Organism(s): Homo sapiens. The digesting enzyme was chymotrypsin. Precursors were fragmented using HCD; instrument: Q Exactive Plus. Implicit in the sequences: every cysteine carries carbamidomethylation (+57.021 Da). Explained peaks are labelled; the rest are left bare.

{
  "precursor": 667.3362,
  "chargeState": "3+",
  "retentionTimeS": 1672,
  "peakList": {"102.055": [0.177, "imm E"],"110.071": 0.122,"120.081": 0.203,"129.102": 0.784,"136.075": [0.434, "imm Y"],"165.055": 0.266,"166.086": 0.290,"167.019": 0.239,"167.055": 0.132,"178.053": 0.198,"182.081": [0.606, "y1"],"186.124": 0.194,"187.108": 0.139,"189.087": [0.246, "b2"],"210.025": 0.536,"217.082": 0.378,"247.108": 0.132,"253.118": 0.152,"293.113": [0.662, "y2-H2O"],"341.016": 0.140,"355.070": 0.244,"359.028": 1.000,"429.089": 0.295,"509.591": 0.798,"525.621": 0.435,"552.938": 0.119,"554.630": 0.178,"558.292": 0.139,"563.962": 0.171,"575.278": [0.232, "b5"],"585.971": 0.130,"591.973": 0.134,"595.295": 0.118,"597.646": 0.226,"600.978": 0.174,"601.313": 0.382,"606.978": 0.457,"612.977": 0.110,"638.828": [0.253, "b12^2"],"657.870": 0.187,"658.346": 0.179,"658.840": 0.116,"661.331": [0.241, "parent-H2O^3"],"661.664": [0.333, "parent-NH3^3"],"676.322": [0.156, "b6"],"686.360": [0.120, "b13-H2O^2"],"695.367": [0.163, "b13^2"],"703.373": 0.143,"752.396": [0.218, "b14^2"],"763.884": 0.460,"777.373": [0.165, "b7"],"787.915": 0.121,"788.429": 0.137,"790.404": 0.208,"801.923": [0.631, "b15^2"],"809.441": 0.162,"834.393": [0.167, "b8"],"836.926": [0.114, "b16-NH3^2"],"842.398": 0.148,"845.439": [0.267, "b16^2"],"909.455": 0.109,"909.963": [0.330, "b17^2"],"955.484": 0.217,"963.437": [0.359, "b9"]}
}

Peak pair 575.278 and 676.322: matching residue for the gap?
The observed gap, 101.044, agrees with the residue mass of threonine (T), 101.048.

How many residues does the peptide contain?
Peptide length = 18 residues.

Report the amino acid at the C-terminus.
Tyrosine, Y.

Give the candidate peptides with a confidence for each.
TSRTETTGEKGKINVSEY
Probability: 99%

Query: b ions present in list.
b2, b5, b6, b7, b8, b9, b12, b13, b14, b15, b16 and b17.

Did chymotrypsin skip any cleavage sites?
None present.

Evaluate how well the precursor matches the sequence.
The m/z calculates to 667.3359, so the error is +0.5 ppm.